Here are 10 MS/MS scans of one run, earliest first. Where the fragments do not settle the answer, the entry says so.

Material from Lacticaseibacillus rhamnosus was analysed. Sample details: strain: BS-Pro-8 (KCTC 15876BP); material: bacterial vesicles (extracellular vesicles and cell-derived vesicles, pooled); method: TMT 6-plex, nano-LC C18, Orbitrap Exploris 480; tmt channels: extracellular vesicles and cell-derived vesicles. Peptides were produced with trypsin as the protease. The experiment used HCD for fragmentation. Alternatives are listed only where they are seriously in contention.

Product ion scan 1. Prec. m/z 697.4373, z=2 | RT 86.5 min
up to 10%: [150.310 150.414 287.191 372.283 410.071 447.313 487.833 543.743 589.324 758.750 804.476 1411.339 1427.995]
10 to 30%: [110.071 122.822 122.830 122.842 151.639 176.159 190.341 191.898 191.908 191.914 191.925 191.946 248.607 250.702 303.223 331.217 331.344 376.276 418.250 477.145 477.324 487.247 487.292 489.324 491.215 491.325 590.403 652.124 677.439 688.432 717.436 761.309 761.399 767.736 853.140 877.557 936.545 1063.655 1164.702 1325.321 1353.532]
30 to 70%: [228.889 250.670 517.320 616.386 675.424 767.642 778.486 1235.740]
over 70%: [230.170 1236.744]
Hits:
#1 [TMT6plex]-TSVVTSLTK[TMT6plex] [confident, 99%]
Mods: a TMT 6/10/11-plex tag on the N-terminus and a TMT 6/10/11-plex tag on K9 | Calculated monoisotopic mass: 1392.8594 Da | Matched intensity: 35% | Protein's organism: Lacticaseibacillus rhamnosus | Termini: one end was not made by the enzyme
Peak identities: {"cleaved tag": 230.170, "a1": 303.223, "b1": 331.217, "y1": 376.276, "b2": 418.250, "y2": 477.324, "a3": 489.324, "b3": 517.320, "y3": 590.403, "b4": 616.386, "y4": 677.439, "prec-H2O++": 688.432, "b5": 717.436, "y5": 778.486, "b6": 804.476, "y6": 877.557, "y8": 1063.655}

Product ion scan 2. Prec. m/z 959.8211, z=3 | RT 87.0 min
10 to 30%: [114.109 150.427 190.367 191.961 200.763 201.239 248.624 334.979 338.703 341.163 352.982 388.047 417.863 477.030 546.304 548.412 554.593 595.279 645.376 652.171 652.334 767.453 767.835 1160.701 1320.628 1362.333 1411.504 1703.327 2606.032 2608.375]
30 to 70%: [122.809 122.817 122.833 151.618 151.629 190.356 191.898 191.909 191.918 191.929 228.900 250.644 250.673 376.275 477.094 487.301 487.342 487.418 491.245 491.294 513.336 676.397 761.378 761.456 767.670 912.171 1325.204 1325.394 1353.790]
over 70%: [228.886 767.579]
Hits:
#1 [TMT6plex]-SVQTSSN[Deamidated]GDTITTYTTTNVYHK[TMT6plex] [likely, 65%]
Peak identities: {"y3++": 338.703, "y1": 376.275, "y2": 513.336, "y7++": 546.304, "b4": 645.376, "y3": 676.397}

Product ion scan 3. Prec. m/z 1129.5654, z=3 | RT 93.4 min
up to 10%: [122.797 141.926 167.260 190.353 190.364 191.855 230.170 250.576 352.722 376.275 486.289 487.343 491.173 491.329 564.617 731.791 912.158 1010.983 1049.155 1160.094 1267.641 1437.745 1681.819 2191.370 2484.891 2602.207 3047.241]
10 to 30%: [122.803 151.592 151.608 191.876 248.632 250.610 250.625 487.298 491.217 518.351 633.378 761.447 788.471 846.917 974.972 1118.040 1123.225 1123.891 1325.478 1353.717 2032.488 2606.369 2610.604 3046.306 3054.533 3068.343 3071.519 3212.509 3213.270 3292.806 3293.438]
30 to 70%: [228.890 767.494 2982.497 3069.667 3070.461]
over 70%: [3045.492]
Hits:
#1 [TMT6plex]-QQLQGLDANDQHDQQAVDEGGYIDAAK[TMT6plex] as its M+1 isotope [likely, 75%]
Peak identities: {"cleaved tag": 230.170, "y1": 376.275, "b2": 486.289, "y3": 518.351, "y4": 633.378, "b13++": 846.917, "b15++": 974.972, "prec-H2O+++": 1123.225, "y10": 1267.641, "y12": 1437.745, "y22": 2602.207}

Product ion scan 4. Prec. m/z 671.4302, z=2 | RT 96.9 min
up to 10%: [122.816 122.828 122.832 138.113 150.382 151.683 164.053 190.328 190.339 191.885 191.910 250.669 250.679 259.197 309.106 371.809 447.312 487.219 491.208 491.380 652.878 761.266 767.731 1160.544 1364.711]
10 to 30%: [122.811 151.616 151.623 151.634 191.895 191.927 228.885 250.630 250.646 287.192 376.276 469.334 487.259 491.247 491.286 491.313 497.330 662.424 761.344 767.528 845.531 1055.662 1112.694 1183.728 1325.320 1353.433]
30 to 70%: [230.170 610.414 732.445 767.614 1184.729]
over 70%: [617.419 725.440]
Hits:
#1 [TMT6plex]-GPIIN[Deamidated]GLAK[TMT6plex] [confident, 99%]
Mods: a TMT 6/10/11-plex tag on the N-terminus, deamidation on N5 and a TMT 6/10/11-plex tag on K9 | Calculated monoisotopic mass: 1340.8433 Da | Matched intensity: 45%
Peak identities: {"cleaved tag": 230.170, "a1": 259.197, "b1": 287.192, "y1": 376.276, "y2": 447.312, "a3": 469.334, "b3": 497.330, "b4": 610.414, "y4": 617.419, "prec-H2O++": 662.424, "b5": 725.440, "y5": 732.445, "y6": 845.531, "y8": 1055.662}

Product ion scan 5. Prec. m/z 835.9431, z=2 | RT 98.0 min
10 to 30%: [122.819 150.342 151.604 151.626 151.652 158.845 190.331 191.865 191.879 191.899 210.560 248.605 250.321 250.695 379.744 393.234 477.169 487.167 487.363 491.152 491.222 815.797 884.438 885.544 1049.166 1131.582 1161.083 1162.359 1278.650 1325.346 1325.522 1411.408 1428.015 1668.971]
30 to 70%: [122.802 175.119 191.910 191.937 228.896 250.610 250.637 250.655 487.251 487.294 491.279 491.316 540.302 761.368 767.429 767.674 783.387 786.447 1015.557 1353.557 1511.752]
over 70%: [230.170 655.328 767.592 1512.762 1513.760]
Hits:
#1 [TMT6plex]-YFDQTPAGSIVSR as its M+1 isotope [confident, 99%]
Mods: a TMT 6/10/11-plex tag on the N-terminus | Calculated monoisotopic mass: 1668.8674 Da | Matched intensity: 20%
Peak identities: {"y1": 175.119, "cleaved tag": 230.170, "b1": 393.234, "b2": 540.302, "b3": 655.328, "b4": 783.387, "y8": 786.447, "b5": 884.438, "y10": 1015.557}

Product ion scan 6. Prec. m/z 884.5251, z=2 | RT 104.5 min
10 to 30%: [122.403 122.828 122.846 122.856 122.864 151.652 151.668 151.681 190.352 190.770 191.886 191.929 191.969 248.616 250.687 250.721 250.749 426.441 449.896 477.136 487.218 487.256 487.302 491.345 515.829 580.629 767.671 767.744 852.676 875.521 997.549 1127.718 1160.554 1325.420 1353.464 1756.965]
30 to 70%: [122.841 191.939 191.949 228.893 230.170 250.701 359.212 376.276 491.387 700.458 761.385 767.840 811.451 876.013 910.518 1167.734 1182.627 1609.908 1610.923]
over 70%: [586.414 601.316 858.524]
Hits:
#1 [TMT6plex]-Q[Deamidated]AGNPLVSANPLK[TMT6plex] [probable, 95%]
Mods: a TMT 6/10/11-plex tag on the N-terminus, deamidation on Q1 and a TMT 6/10/11-plex tag on K13 | Calculated monoisotopic mass: 1767.0296 Da | Matched intensity: 42%
Peak identities: {"cleaved tag": 230.170, "b1": 359.212, "y1": 376.276, "y3": 586.414, "b4": 601.316, "y4": 700.458, "b6": 811.451, "y6": 858.524, "prec-H2O++": 875.521, "prec-NH3++": 876.013, "b7": 910.518, "b8": 997.549, "y9": 1167.734, "b10": 1182.627}

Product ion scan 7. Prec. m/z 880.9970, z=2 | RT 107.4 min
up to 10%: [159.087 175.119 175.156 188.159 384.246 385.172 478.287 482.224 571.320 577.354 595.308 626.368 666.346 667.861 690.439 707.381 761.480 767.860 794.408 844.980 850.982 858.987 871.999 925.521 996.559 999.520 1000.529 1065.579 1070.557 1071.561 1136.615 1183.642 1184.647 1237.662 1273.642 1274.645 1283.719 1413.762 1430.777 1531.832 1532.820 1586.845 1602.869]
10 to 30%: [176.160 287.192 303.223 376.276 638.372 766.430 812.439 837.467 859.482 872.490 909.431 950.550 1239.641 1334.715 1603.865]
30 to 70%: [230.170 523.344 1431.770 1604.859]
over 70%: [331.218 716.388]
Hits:
#1 [TMT6plex]-TFVIAGNVGTPEAVR as its M+1 isotope [confident, 99%]
Mods: a TMT 6/10/11-plex tag on the N-terminus | Calculated monoisotopic mass: 1758.9831 Da | Matched intensity: 26% | Protein's organism: Lacticaseibacillus rhamnosus
Peak identities: {"y1": 175.119, "cleaved tag": 230.170, "a1": 303.223, "b1": 331.218, "b2": 478.287, "y5": 571.320, "b3": 577.354, "b4": 690.439, "b5": 761.480, "y10": 999.520, "y10 M+1": 1000.529, "y11": 1070.557, "y11 M+1": 1071.561, "y12": 1183.642, "y12 M+1": 1184.647}

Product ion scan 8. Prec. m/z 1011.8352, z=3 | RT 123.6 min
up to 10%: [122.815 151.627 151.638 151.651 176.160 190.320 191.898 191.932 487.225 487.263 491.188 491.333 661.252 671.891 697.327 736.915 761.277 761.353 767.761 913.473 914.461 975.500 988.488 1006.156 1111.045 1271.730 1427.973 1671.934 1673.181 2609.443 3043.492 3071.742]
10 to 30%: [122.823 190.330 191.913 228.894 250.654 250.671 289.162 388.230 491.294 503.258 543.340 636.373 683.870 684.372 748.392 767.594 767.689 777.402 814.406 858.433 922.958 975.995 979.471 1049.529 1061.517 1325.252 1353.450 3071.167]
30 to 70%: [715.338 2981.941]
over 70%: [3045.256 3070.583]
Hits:
#1 [TMT6plex]-GALK[TMT6plex]QEADAEGYEEFVVPDDVGGR + an aluminium ion in place of three protons (+23.958 Da) (site open) [probable, 90%]
Protein's organism: Lacticaseibacillus rhamnosus
Peak identities: {"y3": 289.162, "y4": 388.230, "y5": 503.258, "b6++": 543.340, "b8++": 636.373, "b9++": 671.891, "y7-H2O": 697.327, "y7": 715.338, "b10++": 748.392, "y14-NH3++": 761.353, "y8": 814.406, "b12++": 858.433, "y9": 913.473, "b13++": 922.958, "prec-NH3+++": 1006.156, "b8": 1271.730}

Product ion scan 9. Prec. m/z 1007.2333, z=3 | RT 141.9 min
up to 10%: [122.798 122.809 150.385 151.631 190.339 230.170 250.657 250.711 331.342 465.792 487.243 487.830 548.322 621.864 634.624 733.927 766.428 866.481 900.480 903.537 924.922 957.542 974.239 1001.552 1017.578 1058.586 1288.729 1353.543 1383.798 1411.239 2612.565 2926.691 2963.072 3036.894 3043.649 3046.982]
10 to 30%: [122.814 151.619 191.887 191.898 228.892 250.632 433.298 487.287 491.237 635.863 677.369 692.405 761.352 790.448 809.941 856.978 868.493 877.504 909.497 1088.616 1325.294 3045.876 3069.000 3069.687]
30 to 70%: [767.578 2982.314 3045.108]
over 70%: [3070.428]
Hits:
#1 [TMT6plex]-QK[TMT6plex]TNPNELM[Oxidation]SLSLANLIEDGK[TMT6plex] as its M+1 isotope [confident, 99%]
Mods: a TMT 6/10/11-plex tag on the N-terminus, a TMT 6/10/11-plex tag on K2, oxidation on M9 and a TMT 6/10/11-plex tag on K21 | Calculated monoisotopic mass: 3017.6676 Da | Matched intensity: 24% | Protein's organism: Lacticaseibacillus rhamnosus
Peak identities: {"cleaved tag": 230.170, "y2": 433.298, "b4++": 465.792, "y3": 548.322, "b7++": 635.863, "y4": 677.369, "b8++": 692.405, "y5": 790.448, "y13-NH3++": 809.941, "b11-H2O++": 856.978, "y14-NH3++": 866.481, "b12-H2O++": 900.480, "y6": 903.537, "b12++": 909.497, "b14++": 1001.552, "y7": 1017.578, "b15++": 1058.586, "y8": 1088.616, "y10": 1288.729, "b8": 1383.798}

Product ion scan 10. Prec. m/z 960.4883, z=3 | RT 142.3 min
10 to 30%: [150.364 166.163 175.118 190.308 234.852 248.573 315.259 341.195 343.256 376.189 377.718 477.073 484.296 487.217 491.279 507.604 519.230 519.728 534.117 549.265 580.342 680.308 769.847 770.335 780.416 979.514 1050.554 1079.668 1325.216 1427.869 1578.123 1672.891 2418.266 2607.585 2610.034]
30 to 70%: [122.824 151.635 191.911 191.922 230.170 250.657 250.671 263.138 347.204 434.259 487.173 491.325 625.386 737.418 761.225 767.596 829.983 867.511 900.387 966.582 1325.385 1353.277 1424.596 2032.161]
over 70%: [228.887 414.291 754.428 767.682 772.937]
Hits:
#1 [TMT6plex]-LAPNELVLFDLGTDNHGYMSDATR as its M+1 isotope [confident, 98%]
Mods: a TMT 6/10/11-plex tag on the N-terminus | Calculated monoisotopic mass: 2877.4170 Da | Matched intensity: 31%
Peak identities: {"y1": 175.118, "cleaved tag": 230.170, "a1": 315.259, "b1": 343.256, "y3": 347.204, "internal LFD": 376.189, "b2": 414.291, "y9++": 519.230, "y9++ M+1": 519.728, "y5": 549.265, "b4": 625.386, "y6": 680.308, "b5": 754.428, "b6": 867.511, "y8": 900.387, "b7": 966.582, "b8": 1079.668, "y13": 1424.596}